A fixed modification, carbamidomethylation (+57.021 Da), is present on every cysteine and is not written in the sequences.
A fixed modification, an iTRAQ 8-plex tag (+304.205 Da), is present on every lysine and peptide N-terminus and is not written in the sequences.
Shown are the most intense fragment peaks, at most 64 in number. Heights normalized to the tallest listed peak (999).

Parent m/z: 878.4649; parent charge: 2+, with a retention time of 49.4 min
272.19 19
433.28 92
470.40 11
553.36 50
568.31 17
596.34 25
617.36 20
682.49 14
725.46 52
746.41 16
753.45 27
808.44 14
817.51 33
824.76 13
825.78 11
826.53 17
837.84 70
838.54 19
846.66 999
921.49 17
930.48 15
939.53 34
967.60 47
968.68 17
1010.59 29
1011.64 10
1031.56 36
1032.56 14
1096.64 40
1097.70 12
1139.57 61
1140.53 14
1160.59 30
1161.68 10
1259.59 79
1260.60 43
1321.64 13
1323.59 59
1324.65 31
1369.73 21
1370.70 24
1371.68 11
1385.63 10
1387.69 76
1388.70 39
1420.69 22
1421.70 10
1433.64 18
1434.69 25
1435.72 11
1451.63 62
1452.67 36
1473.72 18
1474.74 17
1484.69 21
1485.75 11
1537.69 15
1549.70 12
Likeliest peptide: QYETLAEM(ox)VVPR (99%)
Molecular formula: C70[13C]7H126N19[15N]O24S
Monoisotopic mass: 1754.9180 Da
Precursor error: -1.6 ppm
Share of listed intensity explained: 23%
Bonds covered: 7 of 11
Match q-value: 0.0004
Interpreted peaks:
mz,ion
272.19,y2
433.28,b1
596.34,b2
617.36,y5
725.46,b3
817.51,y7
939.53,b5
1010.59,b6
1011.64,b6 M+1
1031.56,y9
1032.56,y9 M+1
1139.57,b7
1140.53,b7 M+1
1160.59,y10
1161.68,y10 M+1
1323.59,y11
1324.65,y11 M+1
1484.69,b10
1485.75,b10 M+1

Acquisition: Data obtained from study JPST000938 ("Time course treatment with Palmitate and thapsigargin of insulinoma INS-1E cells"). The sample was taken from Rattus rattus. Recorded for this sample: material: INS-1E insulinoma cells; strain: INS-1E. Digestion was done with trypsin. Spectra from LTQ Orbitrap Velos, fragmentation method CID. Fragment masses are of low resolution, good to about 0.5 m/z.